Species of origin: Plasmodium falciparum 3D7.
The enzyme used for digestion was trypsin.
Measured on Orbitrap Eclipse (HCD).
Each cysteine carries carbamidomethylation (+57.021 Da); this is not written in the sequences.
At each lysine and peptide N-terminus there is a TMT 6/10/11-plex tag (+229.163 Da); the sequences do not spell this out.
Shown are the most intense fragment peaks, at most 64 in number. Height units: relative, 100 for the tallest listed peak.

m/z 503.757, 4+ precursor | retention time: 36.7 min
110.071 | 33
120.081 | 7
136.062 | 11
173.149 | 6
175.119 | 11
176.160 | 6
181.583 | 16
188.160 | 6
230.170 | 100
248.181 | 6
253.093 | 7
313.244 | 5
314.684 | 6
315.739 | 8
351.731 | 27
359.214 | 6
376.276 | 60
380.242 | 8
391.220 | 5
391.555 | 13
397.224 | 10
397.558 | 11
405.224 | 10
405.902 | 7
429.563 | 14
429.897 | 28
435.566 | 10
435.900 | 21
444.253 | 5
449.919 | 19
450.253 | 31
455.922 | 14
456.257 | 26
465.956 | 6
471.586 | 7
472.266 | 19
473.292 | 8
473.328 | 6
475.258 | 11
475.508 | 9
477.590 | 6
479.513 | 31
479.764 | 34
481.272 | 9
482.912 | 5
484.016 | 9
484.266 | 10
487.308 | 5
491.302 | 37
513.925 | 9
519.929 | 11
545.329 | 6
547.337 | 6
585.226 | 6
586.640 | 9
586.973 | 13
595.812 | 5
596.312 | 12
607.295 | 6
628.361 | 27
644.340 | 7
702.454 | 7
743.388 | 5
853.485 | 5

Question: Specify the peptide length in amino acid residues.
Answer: Residue count: 10.

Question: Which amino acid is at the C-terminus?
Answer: Lysine, symbol K.

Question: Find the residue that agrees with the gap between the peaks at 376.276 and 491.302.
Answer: Observed 115.026, residue mass 115.027, matched to aspartate (D).

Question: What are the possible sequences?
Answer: KDERS(ph)DDHDK
Probability correct: 99%

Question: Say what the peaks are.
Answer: y1 +K at 376.276 | y2 +D at 491.302 | y3 +H at 628.361 | y3++ at 314.684 | y4 +D at 743.388 | b2 +KD at 702.454 | b2++ at 351.731 | y2-H2O at 473.292 | imm. H at 110.071 | tag ion at 230.170